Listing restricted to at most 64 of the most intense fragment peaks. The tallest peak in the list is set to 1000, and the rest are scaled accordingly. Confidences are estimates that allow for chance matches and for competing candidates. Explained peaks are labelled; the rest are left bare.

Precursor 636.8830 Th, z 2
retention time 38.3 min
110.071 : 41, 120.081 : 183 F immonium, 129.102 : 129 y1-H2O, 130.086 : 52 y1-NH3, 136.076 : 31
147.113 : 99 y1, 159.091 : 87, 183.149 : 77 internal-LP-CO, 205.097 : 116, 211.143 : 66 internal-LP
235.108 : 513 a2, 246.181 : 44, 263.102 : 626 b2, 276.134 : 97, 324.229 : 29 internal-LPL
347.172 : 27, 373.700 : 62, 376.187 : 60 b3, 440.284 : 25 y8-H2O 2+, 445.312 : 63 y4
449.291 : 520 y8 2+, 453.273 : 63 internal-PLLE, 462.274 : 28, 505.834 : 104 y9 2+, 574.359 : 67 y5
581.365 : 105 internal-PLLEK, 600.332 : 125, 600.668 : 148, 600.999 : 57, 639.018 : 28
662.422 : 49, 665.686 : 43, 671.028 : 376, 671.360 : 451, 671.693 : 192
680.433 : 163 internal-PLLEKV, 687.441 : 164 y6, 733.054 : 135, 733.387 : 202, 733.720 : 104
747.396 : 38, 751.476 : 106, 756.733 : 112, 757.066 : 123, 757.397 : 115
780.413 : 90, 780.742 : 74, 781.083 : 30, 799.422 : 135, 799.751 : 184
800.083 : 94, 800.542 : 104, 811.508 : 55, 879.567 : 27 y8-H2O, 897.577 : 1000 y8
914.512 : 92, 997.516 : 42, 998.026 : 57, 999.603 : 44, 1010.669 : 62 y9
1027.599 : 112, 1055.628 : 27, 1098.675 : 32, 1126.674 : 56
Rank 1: DFLPLLEKVAK - 0.98
Elemental formula: C61H101N13O16
Mass error: +2.0 ppm
Bonds covered: 6 of 10
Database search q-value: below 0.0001
Protein match: Chaperonin GroEL (groEL, B2UKV8)
Location: 231-241
Species: Akkermansia muciniphila
Order not fixed by the main ion series: D1-F2, P4-L5, K8-A10

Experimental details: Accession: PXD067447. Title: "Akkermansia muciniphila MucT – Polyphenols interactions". Taxonomy: Akkermansia muciniphila ATCC BAA-835. Conditions of this sample: strain: MucT (ATCC BAA-835); material: cells; medium: basal medium; treatment: vehicle control; time: 21 h. Proteins were proteolysed with trypsin. Recorded with HCD fragmentation (instrument: Orbitrap Exploris 480).